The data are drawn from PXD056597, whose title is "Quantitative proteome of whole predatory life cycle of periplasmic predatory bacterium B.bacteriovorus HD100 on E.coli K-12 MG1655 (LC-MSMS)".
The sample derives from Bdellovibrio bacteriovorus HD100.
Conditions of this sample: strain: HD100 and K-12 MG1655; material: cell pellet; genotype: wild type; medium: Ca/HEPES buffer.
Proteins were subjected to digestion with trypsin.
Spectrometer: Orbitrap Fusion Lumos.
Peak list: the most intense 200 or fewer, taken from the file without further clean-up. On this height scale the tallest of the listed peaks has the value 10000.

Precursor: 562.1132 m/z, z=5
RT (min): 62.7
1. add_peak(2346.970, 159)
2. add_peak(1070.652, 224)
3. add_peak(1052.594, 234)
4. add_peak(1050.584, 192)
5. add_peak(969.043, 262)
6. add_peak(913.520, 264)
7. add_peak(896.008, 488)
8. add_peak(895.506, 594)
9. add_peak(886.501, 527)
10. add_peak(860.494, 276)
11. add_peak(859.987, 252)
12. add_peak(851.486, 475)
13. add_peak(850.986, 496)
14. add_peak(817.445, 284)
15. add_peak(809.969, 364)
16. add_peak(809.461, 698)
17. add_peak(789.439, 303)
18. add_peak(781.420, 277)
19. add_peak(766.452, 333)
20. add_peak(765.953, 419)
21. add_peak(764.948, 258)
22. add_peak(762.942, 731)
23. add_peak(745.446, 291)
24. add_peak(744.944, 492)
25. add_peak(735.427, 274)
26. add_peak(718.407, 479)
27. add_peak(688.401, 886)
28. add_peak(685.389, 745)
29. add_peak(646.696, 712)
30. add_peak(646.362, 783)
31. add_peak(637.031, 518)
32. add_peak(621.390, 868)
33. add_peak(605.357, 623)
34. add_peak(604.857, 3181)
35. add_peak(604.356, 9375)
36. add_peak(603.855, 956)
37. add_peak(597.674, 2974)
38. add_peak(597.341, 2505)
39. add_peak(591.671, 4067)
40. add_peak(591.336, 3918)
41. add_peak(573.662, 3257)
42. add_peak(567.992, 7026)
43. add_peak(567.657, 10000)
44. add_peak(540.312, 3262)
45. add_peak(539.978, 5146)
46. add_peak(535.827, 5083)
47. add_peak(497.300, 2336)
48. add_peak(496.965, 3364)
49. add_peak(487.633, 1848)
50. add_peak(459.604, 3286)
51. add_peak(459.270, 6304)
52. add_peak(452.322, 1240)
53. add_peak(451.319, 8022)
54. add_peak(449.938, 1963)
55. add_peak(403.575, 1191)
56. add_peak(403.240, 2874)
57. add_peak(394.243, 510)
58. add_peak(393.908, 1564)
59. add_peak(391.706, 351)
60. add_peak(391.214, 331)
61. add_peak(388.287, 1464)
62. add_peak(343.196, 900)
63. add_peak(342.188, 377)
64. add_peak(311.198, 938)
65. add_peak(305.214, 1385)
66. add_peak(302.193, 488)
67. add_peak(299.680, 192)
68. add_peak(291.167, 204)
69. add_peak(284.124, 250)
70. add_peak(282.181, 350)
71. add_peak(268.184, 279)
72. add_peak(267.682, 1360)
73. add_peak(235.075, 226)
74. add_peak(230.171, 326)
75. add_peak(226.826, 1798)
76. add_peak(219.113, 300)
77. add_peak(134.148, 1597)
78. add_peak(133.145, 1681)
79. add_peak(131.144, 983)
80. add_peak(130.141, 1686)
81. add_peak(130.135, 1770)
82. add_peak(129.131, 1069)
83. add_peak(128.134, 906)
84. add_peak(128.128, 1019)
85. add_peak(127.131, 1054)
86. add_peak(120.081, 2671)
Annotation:
mz,ion
604.356,b5(2+)
451.319,y1
459.270,b7(3+)
539.978,b9(3+)
535.827,b4(2+)
496.965,b8(3+)
459.604,b7(3+) M+1
540.312,b9(3+) M+1
573.662,b10(3+)
604.857,b5(2+) M+1
597.674,b11(3+) M+1
403.240,b5(3+)
120.081,immonium F
597.341,b11(3+)
497.300,b8(3+) M+1
130.135,reporter ion
130.141,reporter ion
133.145,reporter ion
134.148,reporter ion
305.214,cleaved tag
267.682,y2-CH4SO(2+)
452.322,y1 M+1
403.575,b5(3+) M+1
129.131,reporter ion
127.131,reporter ion
128.128,reporter ion
131.144,reporter ion
311.198,y3-CH4SO(2+)
128.134,reporter ion
343.196,y3(2+)
688.401,b7(2+)
621.390,y3-CH4SO
646.362,b12(3+)
685.389,y3
646.696,b12(3+) M+1
809.461,b9(2+)
605.357,b5(2+) M+2
895.506,b11(2+)
886.501,b11-H2O(2+)
850.986,b10-H2O(2+)
744.944,b8(2+)
896.008,b11(2+) M+1
851.486,b10-H2O(2+) M+1
809.969,b9(2+) M+1
391.706,y4-NH3(2+)
282.181,int. PAI
391.214,y4-H2O(2+)
219.113,int. AF
745.446,b8(2+) M+1
268.184,y2-CH4SO(2+) M+1
781.420,y4-H2O
860.494,b10(2+) M+1
735.427,y4-CH4SO
969.043,b12(2+)
859.987,b10(2+)
235.075,int. SM[+15.9949]
1070.652,b4
291.167,y2-NH3(2+)
299.680,y2(2+)
Candidate: [+304.2071]-AFK[+304.2071]DHPAIETAFANSM[+15.9949]K[+304.2071]
P(correct): 0.99
Modifications: a TMTpro tag on the N-terminus, a TMTpro tag on K3, oxidation on M16 and a TMTpro tag on K17 | Chemical formula: C108[13C]21H203N25[15N]6O35S | Matched intensity: 70% | Protein: Large ribosomal subunit protein uL10 (rplJ, Q6MJ05) | Measured neutral mass: 2805.530 Da | Stretches of unproven order: A1-D4, P6-A7, A13-N14